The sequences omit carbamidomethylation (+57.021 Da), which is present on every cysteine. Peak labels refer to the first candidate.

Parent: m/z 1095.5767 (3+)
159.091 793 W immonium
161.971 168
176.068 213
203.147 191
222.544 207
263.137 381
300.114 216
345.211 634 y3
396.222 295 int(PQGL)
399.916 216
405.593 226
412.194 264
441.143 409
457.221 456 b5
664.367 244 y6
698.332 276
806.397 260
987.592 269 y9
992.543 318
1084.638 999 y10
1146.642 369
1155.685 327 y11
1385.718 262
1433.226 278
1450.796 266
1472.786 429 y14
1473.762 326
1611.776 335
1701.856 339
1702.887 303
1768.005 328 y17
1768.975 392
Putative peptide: AGAWASEAYSPQGLKPVVSTEAPPIIFATPTK - highly likely
PTMs: none
Error: -1.4 ppm
Explained intensity: 43%
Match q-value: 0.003
Protein match: Cytochrome c oxidase subunit 7A2-like, mitochondrial (COX7A2L, O14548)
Location: 13-44
Stretches of unproven order: A1-A5, S6-K15, P16-V18, S19-E21, P24-I26, F27-T29, P30-K32

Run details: The sample under study is from Homo sapiens. Recorded for this sample: material: retinal pigment epithelium, organelle-enriched fraction; clinical group: early AMD (Minnesota Grading System stage 2). Digestion of the proteins employed trypsin. Acquired on Orbitrap Fusion Lumos.